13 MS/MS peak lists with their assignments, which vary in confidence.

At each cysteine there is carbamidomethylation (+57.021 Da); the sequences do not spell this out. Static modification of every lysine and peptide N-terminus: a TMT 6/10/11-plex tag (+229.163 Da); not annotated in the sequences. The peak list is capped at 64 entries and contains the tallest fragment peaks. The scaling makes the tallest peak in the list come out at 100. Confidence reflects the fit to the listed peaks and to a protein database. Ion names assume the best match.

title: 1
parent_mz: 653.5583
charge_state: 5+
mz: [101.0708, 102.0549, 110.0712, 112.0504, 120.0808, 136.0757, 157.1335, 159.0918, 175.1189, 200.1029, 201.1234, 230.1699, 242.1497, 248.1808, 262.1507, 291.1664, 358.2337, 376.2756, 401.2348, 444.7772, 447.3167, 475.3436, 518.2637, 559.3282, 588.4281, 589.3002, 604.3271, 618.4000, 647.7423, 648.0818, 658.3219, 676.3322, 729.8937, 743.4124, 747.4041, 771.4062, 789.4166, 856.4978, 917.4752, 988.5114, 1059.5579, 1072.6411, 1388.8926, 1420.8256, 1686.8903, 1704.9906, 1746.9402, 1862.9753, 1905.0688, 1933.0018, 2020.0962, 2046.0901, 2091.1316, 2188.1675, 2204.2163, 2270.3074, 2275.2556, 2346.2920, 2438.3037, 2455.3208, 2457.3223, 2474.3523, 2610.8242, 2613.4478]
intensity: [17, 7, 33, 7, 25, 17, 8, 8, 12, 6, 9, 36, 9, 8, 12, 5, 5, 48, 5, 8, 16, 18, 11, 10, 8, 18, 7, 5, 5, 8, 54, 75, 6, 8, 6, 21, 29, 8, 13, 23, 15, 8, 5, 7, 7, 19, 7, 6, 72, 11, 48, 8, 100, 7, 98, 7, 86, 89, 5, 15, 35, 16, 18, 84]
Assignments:
101.0708 → imm Q
102.0549 → imm E
200.1029 → internal QA
201.1234 → internal SL
230.1699 → intact tag
242.1497 → internal LQ
358.2337 → b_1
376.2756 → y_1
447.3167 → y_2
518.2637 → b_2
589.3002 → b_3
658.3219 → b_4-18
676.3322 → b_4
771.4062 → b_5-18
789.4166 → b_5
917.4752 → b_6
988.5114 → b_7
1059.5579 → b_8
1420.8256 → y_9
1704.9906 → y_11
1905.0688 → y_13
2020.0962 → y_14
2091.1316 → y_15
2204.2163 → y_16
2275.2556 → y_17
2346.2920 → y_18
2457.3223 → y_19-17
2474.3523 → y_19
Match: QCASLQAAIADAEQRGEMALKDAK selected as M+1, 99%
Elemental formula: C129[13C]12H239N36[15N]3O44S2 | Theoretical neutral mass: 3261.7418 Da

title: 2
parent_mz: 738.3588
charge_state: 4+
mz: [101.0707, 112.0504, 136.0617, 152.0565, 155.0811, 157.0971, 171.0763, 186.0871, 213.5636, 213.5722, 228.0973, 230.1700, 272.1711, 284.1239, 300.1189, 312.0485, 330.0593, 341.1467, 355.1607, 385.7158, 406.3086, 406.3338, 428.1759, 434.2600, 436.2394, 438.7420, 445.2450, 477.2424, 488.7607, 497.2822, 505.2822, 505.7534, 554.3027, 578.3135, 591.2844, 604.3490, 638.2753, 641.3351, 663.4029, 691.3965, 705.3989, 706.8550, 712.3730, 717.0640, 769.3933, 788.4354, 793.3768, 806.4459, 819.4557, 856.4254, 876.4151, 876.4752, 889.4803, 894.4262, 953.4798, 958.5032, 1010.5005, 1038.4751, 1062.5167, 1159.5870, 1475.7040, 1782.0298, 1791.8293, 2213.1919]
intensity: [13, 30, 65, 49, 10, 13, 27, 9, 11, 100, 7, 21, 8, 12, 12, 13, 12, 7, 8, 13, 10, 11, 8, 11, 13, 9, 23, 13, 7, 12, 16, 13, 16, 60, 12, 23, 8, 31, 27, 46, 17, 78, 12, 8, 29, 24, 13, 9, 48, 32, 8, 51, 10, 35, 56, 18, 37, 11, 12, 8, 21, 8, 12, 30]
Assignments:
101.0707 → imm Q
230.1700 → intact tag
272.1711 → y_2
284.1239 → internal GP[Oxidation]P[Oxidation]
300.1189 → internal P[Oxidation]GE
341.1467 → internal GP[Oxidation]P[Oxidation]G
355.1607 → internal PP[Oxidation]GS
428.1759 → internal P[Oxidation]GEQ
434.2600 → b_2
477.2424 → y_11(2+)
497.2822 → y_5
505.7534 → y_12(2+)
554.3027 → y_6
578.3135 → b_4
641.3351 → y_7
663.4029 → a_5
691.3965 → b_5
712.3730 → y_8
769.3933 → y_9
819.4557 → b_6
856.4254 → y_10
876.4752 → b_7
953.4798 → y_11
1010.5005 → y_12
1159.5870 → b_10
1475.7040 → prec(2+)
1791.8293 → y_20
Match: GFSGLQGP[Oxidation]P[Oxidation]GPP[Oxidation]GSP[Oxidation]GEQGPSGASGPAGPR, 65%

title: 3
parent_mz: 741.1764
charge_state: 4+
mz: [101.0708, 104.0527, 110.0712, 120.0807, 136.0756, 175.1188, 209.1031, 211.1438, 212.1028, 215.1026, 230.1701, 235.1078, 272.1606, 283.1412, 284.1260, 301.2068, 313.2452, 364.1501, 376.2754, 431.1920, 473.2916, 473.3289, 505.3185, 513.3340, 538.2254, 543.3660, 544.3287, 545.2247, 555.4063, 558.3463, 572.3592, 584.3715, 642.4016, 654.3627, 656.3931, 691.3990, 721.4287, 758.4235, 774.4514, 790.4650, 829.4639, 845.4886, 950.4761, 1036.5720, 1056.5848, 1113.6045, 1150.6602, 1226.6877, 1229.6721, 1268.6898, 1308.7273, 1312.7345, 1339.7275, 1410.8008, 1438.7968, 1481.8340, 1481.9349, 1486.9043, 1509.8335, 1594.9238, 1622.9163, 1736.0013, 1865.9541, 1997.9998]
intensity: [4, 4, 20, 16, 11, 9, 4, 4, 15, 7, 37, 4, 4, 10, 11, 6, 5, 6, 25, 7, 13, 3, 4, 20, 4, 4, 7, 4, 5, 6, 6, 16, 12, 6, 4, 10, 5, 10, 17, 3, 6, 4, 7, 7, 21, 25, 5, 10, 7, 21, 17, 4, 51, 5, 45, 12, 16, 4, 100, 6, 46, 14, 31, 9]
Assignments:
120.0807 → imm F
175.1188 → y_1
211.1438 → internal PL
212.1028 → internal PN
230.1701 → intact tag
283.1412 → internal PNA
301.2068 → b_1
774.4514 → y_6
845.4886 → y_7
1056.5848 → y_9
1113.6045 → y_10
1150.6602 → y_23-18(2+)
1226.6877 → y_11
1268.6898 → b_12
1339.7275 → b_13
1410.8008 → a_14
1438.7968 → b_14
1481.8340 → a_15
1509.8335 → b_15
1594.9238 → a_16
1622.9163 → b_16
1736.0013 → b_17
Match: ATGNARPTGGVGAVALLIGPNAPLIFER, 90%
Elemental formula: C130[13C]4H222N37[15N]O37 | Theoretical neutral mass: 2960.6763 Da

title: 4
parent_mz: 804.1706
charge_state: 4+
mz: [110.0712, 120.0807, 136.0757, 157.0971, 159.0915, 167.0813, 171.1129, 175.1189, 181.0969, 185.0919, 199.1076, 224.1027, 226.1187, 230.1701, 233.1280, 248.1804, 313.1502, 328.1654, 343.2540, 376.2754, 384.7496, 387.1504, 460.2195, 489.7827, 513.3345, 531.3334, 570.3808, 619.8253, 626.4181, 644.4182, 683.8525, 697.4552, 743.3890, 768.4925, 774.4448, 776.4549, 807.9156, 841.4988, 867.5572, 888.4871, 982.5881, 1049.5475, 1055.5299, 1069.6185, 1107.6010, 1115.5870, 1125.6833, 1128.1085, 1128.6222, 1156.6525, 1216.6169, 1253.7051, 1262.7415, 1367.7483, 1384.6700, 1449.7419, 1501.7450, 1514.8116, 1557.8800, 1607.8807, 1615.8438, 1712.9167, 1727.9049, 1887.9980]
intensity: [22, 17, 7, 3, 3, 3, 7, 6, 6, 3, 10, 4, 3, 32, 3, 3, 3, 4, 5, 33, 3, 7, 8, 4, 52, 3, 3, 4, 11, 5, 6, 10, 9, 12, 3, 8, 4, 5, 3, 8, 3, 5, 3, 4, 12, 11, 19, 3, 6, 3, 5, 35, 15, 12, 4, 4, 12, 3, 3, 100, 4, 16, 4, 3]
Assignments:
110.0712 → imm H
120.0807 → imm F
136.0757 → imm Y
230.1701 → intact tag
376.2754 → y_1
513.3345 → y_2
807.9156 → b_9(2+)
1501.7450 → b_8
1712.9167 → y_14
1727.9049 → b_10
Match: YQ[Deamidated]KEEFCGLLSSPTGPLSSCHK, 30%

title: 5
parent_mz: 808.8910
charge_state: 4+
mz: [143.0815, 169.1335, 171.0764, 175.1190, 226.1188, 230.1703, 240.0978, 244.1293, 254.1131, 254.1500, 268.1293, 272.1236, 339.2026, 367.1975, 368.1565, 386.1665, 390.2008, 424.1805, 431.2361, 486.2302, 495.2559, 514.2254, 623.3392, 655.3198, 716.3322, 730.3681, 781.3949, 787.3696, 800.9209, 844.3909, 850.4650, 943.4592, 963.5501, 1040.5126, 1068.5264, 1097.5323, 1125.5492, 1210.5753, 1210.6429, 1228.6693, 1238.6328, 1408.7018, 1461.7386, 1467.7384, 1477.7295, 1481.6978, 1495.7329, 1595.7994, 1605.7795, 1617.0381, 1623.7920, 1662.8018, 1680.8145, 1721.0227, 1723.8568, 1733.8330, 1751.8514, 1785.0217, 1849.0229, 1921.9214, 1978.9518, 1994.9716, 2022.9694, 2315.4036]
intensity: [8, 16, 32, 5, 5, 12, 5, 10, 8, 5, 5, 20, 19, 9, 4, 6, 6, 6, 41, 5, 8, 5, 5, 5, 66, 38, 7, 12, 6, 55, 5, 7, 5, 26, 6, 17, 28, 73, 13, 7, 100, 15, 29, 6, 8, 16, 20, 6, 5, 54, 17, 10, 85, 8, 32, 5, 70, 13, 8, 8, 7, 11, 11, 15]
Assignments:
143.0815 → internal P[Oxidation]G-28
171.0764 → internal P[Oxidation]G
175.1190 → y_1
226.1188 → internal GPA
230.1703 → intact tag
254.1131 → internal P[Oxidation]GT-18
254.1500 → internal GPV
268.1293 → internal P[Oxidation]GP
272.1236 → internal P[Oxidation]GT
339.2026 → internal PAGL
367.1975 → internal P[Oxidation]GPV
386.1665 → internal P[Oxidation]GSQ
431.2361 → y_4
495.2559 → internal P[Oxidation]GPVGA
514.2254 → internal P[Oxidation]GSQGA
716.3322 → y_7
730.3681 → b_5
787.3696 → y_8
844.3909 → y_9
943.4592 → y_10
1040.5126 → y_11
1068.5264 → b_9
1097.5323 → y_12
1125.5492 → b_10
1210.5753 → y_13
1210.6429 → a_11
1238.6328 → b_11
1408.7018 → b_13
1467.7384 → a_14
1477.7295 → b_14-18
1481.6978 → y_16
1495.7329 → b_14
1595.7994 → a_15
1605.7795 → b_15-18
1623.7920 → b_15
1662.8018 → b_16-18
1680.8145 → b_16
1723.8568 → a_17
1733.8330 → b_17-18
1751.8514 → b_17
1921.9214 → b_19
1994.9716 → a_20
2022.9694 → b_20
Match: GDRGDP[Oxidation]GPAGLP[Oxidation]GSQGAP[Oxidation]GTP[Oxidation]GPVGAP[Oxidation]GDAGQR, 65%

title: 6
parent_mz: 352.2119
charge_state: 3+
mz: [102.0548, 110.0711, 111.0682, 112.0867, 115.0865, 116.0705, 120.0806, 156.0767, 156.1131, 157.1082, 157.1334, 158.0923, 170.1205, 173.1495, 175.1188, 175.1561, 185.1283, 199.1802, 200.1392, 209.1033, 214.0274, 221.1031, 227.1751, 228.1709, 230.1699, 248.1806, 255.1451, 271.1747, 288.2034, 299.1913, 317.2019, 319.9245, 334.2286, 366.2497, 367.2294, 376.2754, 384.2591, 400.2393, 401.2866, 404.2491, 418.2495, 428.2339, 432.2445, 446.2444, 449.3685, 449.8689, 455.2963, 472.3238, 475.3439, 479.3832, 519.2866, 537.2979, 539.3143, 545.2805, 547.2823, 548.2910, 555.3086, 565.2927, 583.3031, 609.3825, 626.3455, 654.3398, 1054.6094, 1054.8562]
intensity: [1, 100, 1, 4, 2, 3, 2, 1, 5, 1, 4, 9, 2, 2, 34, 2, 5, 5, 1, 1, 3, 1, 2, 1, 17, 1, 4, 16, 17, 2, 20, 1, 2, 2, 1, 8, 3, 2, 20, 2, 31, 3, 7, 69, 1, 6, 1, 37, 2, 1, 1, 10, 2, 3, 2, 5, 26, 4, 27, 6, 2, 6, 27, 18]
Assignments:
102.0548 → imm E
110.0711 → imm H
112.0867 → imm R-17
157.1082 → y_1-18
157.1334 → internal AL-28
158.0923 → y_1-17
175.1188 → y_1
185.1283 → internal AL
199.1802 → internal LL-28
209.1033 → internal HA
227.1751 → internal LL
230.1699 → intact tag
271.1747 → y_2-17
288.2034 → y_2
317.2019 → b_1
384.2591 → y_3-17
401.2866 → y_3
418.2495 → a_2
428.2339 → b_2-18
446.2444 → b_2
455.2963 → y_4-17
472.3238 → y_4
555.3086 → a_3
565.2927 → b_3-18
583.3031 → b_3
609.3825 → y_5
626.3455 → a_4
654.3398 → b_4
Match: SEHALLR, 99%
Elemental formula: C43[13C]4H80N13[15N]O13 | Theoretical neutral mass: 1053.6134 Da

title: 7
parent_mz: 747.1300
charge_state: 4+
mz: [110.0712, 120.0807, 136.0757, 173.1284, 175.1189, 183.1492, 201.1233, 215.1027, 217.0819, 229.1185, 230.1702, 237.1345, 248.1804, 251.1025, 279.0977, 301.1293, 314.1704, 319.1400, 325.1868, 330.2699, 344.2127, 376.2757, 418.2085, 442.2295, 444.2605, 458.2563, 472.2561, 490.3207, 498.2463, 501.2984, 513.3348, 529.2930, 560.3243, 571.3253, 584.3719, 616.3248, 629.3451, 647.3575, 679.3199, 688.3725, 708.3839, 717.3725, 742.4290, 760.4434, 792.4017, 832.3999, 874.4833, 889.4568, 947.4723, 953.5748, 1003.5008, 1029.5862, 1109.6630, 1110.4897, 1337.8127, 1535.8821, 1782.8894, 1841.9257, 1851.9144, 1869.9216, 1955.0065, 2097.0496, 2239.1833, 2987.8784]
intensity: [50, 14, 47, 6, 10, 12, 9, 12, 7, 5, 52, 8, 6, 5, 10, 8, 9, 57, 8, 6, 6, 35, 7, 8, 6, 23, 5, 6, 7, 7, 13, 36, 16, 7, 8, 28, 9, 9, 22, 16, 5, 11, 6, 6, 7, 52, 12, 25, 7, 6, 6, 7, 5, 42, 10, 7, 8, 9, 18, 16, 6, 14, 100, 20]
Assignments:
110.0712 → imm H
120.0807 → imm F
136.0757 → imm Y
173.1284 → internal LS-28
201.1233 → internal LS
217.0819 → internal TD
229.1185 → internal DL
230.1702 → intact tag
237.1345 → internal VH
251.1025 → internal DY-28
279.0977 → internal DY
301.1293 → y_2-18
319.1400 → y_2
325.1868 → internal INP
344.2127 → b_1
418.2085 → y_3
458.2563 → b_2
472.2561 → internal PLGGF
501.2984 → a_3
529.2930 → b_3
560.3243 → internal SDK
571.3253 → internal PLGGFV
616.3248 → b_4
647.3575 → internal SDKS
679.3199 → y_6
717.3725 → b_5
792.4017 → y_7
832.3999 → b_6
889.4568 → y_8
1003.5008 → y_9
1110.4897 → b_8
1782.8894 → b_12
1841.9257 → a_13
1851.9144 → b_13-18
1869.9216 → b_13
2097.0496 → b_15
Match: NNASTDYDLSDKSINPLGGFVHY, 99%
Elemental formula: C127[13C]8H203N31[15N]2O43 | Theoretical neutral mass: 2984.4922 Da

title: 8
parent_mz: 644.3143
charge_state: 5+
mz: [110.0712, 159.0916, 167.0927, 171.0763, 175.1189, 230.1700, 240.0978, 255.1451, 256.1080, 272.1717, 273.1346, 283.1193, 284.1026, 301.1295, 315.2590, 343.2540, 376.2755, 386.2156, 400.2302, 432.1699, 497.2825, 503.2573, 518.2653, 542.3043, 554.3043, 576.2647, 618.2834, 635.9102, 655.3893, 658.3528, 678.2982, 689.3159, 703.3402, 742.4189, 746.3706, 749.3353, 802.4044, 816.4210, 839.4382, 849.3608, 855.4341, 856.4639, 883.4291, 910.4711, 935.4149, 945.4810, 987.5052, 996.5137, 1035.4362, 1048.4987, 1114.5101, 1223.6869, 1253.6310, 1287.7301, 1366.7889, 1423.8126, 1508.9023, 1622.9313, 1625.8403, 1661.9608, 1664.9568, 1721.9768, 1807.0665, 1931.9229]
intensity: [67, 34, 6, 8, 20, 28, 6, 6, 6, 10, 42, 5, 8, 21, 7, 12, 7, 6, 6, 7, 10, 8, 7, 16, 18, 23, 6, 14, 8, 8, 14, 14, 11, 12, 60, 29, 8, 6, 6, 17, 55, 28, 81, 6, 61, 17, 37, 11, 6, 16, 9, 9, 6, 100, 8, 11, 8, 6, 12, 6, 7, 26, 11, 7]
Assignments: no ion series assigned
Match: not identified

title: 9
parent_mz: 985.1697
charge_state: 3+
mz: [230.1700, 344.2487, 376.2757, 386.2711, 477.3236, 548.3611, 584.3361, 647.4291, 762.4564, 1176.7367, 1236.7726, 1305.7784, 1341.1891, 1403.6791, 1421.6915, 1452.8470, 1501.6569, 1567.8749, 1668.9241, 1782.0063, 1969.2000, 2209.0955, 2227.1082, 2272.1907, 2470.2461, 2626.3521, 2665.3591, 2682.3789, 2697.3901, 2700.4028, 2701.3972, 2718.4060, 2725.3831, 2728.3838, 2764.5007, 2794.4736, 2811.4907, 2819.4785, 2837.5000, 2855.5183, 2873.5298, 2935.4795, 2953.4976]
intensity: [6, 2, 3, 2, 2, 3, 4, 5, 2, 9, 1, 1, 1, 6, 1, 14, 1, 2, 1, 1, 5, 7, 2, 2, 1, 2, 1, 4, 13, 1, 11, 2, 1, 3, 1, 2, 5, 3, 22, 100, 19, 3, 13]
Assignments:
230.1700 → intact tag
376.2757 → y_1
386.2711 → b_1
477.3236 → y_2
548.3611 → y_3
584.3361 → b_3-98
647.4291 → y_4
762.4564 → y_5
1176.7367 → y_7
1305.7784 → y_8
1403.6791 → b_11-98
1452.8470 → y_9
1501.6569 → b_11
1567.8749 → y_10
1668.9241 → y_11
1782.0063 → y_12
2209.0955 → b_16-98
2272.1907 → y_17
2470.2461 → y_19-98
2953.4976 → prec
Match: RES[Phospho]CGSSVLTDFEGKDVATK, 55% or RESCGS[Phospho]SVLTDFEGKDVATK, 20% or RESCGSS[Phospho]VLTDFEGKDVATK, 20%
Too few site-determining ions to place the modification firmly.

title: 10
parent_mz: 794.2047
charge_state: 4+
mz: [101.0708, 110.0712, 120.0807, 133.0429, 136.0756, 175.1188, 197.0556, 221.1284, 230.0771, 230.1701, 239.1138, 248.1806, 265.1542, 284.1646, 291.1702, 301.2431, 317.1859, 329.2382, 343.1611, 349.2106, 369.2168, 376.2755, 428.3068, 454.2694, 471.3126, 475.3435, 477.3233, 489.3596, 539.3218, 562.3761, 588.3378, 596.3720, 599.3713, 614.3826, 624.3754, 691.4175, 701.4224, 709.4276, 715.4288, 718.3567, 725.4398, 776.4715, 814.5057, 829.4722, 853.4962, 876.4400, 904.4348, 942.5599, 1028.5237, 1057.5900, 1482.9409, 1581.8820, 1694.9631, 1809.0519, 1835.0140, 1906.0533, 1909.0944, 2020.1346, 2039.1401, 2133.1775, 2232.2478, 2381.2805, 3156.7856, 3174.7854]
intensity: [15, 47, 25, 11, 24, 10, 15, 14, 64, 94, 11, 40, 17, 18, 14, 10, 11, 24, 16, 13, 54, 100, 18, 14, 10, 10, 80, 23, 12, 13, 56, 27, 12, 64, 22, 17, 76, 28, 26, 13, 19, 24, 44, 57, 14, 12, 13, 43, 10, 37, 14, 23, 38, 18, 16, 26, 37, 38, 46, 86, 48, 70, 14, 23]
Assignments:
101.0708 → imm Q
110.0712 → imm H
120.0807 → imm F
133.0429 → imm C(cam)
230.1701 → intact tag
239.1138 → internal TH
301.2431 → a_1
329.2382 → b_1
349.2106 → y_4-18(2+)
376.2755 → y_1
428.3068 → b_2
477.3233 → y_2
588.3378 → b_3
596.3720 → y_3-18
614.3826 → y_3
701.4224 → b_4
715.4288 → y_4
814.5057 → b_5
829.4722 → y_5
853.4962 → b_11(2+)
942.5599 → b_6
1057.5900 → b_7
1809.0519 → y_12-17
1835.0140 → b_12
1906.0533 → b_13
2133.1775 → b_15
2232.2478 → b_16
Match: VVCLIQN[Deamidated]GSFKEALNVINTHTK, 95%
Elemental formula: C133[13C]12H240N33[15N]3O40S | Theoretical neutral mass: 3172.7887 Da

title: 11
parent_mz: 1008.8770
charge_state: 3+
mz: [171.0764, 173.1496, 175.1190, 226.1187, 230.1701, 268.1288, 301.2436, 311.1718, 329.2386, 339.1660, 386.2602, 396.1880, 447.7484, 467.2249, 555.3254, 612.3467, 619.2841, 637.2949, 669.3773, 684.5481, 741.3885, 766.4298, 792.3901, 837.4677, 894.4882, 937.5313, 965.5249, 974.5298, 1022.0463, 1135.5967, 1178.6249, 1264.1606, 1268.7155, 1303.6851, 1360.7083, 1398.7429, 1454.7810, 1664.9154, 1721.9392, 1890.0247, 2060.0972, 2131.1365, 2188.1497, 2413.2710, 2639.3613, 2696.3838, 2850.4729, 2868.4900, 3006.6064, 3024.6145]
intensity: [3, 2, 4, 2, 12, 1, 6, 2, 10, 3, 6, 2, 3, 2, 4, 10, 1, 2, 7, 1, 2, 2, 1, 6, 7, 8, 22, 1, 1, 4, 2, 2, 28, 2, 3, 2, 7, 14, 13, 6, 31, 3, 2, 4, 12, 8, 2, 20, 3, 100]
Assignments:
171.0764 → internal GP[Oxidation]
175.1190 → y_1
226.1187 → internal GPA
230.1701 → intact tag
268.1288 → internal P[Oxidation]GP
301.2436 → a_1
329.2386 → b_1
339.1660 → internal P[Oxidation]GPA
386.2602 → b_2
396.1880 → internal P[Oxidation]GPAG
467.2249 → internal P[Oxidation]GPAGA
555.3254 → y_5
669.3773 → b_5
741.3885 → y_7
766.4298 → b_6
837.4677 → b_7
894.4882 → b_8
937.5313 → a_9
965.5249 → b_9
1022.0463 → y_19-17(2+)
1135.5967 → b_11
1178.6249 → y_23(2+)
1268.7155 → y_10
1303.6851 → b_13
1360.7083 → b_14
1454.7810 → y_12
1664.9154 → y_14
1721.9392 → y_15
1890.0247 → y_17
2060.0972 → y_19
2131.1365 → y_20
2188.1497 → y_21
2413.2710 → b_22
2639.3613 → y_26
2696.3838 → y_27
3024.6145 → prec
Match: VGP[Oxidation]P[Oxidation]GPAGAP[Oxidation]GPAGPLGEP[Oxidation]GKEGPP[Oxidation]GLR, 70%

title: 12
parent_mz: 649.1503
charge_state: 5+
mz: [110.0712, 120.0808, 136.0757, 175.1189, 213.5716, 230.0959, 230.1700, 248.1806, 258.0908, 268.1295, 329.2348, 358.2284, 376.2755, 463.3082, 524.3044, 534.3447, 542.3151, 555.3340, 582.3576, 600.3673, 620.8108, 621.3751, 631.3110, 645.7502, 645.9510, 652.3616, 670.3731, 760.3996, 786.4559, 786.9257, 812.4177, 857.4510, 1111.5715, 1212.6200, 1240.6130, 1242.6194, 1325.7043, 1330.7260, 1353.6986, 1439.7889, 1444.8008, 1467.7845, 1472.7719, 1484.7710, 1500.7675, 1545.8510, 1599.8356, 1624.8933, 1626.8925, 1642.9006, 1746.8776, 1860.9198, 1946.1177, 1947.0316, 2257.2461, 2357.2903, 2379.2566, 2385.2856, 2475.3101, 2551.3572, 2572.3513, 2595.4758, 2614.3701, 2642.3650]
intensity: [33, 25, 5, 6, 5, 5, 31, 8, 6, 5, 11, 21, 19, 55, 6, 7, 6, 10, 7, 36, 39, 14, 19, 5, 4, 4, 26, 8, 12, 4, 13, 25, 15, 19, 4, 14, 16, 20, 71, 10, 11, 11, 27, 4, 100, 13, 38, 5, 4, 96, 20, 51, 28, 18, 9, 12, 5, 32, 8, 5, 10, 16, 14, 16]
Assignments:
110.0712 → imm H
120.0808 → imm F
230.0959 → internal PC-28
230.1700 → intact tag
258.0908 → internal PC
358.2284 → b_1
376.2755 → y_1
463.3082 → y_2
524.3044 → b_3-18
542.3151 → b_3
582.3576 → y_3-18
600.3673 → y_3
645.7502 → prec-17(5+)
645.9510 → prec-17(5+) isotope
652.3616 → b_4-18
670.3731 → b_4
760.3996 → y_4
786.4559 → internal PTTKE
857.4510 → y_5
1212.6200 → a_9
1240.6130 → b_9
1325.7043 → a_10
1353.6986 → b_10
1444.8008 → y_8
1472.7719 → a_11
1500.7675 → b_11
1545.8510 → y_9
1599.8356 → b_12
1624.8933 → y_10-18
1642.9006 → y_10
2357.2903 → a_17
2385.2856 → b_17
2475.3101 → y_17
2572.3513 → y_18
2614.3701 → a_19
2642.3650 → b_19
Match: QPSQPPPQEIFVPTTKEPCHSK with a sodium ion in place of a proton (+21.982 Da); the site is not settled, 90%

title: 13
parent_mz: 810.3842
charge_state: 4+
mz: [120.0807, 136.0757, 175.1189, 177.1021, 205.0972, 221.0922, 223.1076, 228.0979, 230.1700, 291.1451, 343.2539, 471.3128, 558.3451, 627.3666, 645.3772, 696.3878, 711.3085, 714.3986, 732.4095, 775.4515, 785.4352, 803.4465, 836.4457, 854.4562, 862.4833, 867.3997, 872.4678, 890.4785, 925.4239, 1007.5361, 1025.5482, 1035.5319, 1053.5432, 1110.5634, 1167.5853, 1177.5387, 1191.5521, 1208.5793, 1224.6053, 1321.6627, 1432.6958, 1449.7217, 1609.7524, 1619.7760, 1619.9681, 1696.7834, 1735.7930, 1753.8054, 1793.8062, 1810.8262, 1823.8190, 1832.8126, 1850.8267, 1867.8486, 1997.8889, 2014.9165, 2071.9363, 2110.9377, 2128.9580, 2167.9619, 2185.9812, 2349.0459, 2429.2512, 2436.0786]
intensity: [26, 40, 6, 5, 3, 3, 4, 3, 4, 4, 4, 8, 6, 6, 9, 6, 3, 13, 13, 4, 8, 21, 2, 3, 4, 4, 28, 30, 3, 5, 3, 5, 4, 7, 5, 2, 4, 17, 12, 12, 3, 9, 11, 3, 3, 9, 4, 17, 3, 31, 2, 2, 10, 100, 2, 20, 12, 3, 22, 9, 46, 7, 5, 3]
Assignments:
120.0807 → imm F
136.0757 → imm Y
175.1189 → y_1
177.1021 → internal GF-28
205.0972 → internal GF
221.0922 → internal YG
230.1700 → intact tag
343.2539 → b_1
471.3128 → b_2
558.3451 → b_3
627.3666 → b_4-18
645.3772 → b_4
711.3085 → y_6
714.3986 → b_5-18
732.4095 → b_5
775.4515 → a_6
785.4352 → b_6-18
803.4465 → b_6
862.4833 → a_7
867.3997 → y_8
872.4678 → b_7-18
890.4785 → b_7
925.4239 → y_19-18(2+)
1025.5482 → a_8
1035.5319 → b_8-18
1053.5432 → b_8
1110.5634 → b_9
1167.5853 → b_10
1191.5521 → y_12-17
1208.5793 → y_12
1224.6053 → b_11
1321.6627 → y_13
1432.6958 → y_14-17
1449.7217 → y_14
1609.7524 → y_15
1696.7834 → y_16
1735.7930 → y_17-18
1753.8054 → y_17
1793.8062 → y_18-17
1810.8262 → y_18
1850.8267 → y_19-17
1867.8486 → y_19
1997.8889 → y_20-17
2014.9165 → y_20
2071.9363 → y_21
2110.9377 → y_22-18
2128.9580 → y_22
2167.9619 → y_23-18
2185.9812 → y_23
2349.0459 → y_24
2436.0786 → y_25
Match: LQSSSASYGGGFGGGSCQLGGGR[Methyl]GVSTCSTR, 85%
Elemental formula: C128[13C]4H213N42[15N]O48S2 | Theoretical neutral mass: 3237.5094 Da

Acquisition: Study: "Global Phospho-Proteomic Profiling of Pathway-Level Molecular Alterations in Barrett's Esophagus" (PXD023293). The origin of the sample is Homo sapiens. Digest: trypsin. Acquisition was done on Q Exactive HF-X. Peaks come from MaxQuant's processed lists, in which most multiply charged fragments are given as 1+.